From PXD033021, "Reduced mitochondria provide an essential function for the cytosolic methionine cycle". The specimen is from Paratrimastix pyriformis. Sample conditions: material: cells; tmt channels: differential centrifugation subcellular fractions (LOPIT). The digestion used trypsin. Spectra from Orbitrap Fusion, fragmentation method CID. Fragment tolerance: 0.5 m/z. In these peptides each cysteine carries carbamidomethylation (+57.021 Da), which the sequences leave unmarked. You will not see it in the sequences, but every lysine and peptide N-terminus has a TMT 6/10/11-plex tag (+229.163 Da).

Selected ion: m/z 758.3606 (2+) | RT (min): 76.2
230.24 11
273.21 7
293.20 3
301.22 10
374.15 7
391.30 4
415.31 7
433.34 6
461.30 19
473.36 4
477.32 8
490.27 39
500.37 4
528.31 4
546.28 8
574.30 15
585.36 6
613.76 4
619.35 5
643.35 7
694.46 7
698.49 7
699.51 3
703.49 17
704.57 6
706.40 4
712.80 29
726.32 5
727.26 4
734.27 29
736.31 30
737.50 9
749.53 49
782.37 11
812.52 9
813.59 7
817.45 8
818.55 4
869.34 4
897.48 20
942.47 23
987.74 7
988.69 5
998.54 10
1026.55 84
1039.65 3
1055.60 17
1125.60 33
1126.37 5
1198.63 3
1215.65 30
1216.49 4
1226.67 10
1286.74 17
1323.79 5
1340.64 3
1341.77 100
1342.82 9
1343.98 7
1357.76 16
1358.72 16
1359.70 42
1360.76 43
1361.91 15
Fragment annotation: 301.22 = b1 | 374.15 = y3-NH3 | 391.30 = y3 | 433.34 = a2 | 461.30 = b2 | 473.36 = y4-NH3 | 490.27 = y4 | 528.31 = y8^2 | 546.28 = a3 | 574.30 = b3 | 619.35 = y5 | 706.40 = a4 | 734.27 = b4 | 749.53 = precursor-H2O^2 | 782.37 = y6 | 897.48 = b5 | 942.47 = y7 | 998.54 = a6 | 1026.55 = b6 | 1055.60 = y8 | 1125.60 = b7 | 1215.65 = y9 | 1216.49 = y9 iso1 | 1226.67 = b8 | 1323.79 = b9-H2O | 1341.77 = b9 | 1342.82 = b9 iso1
Proposed peptides:
1) ACLCYEVTDR (confidence 0.99)
PTMs: only the fixed ones
Theoretical neutral mass: 1514.7060 Da
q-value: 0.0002
Source protein: Amidohydrolase family protein (PAPYR_5732, A0ABQ8UP84)
Protein positions: 157-166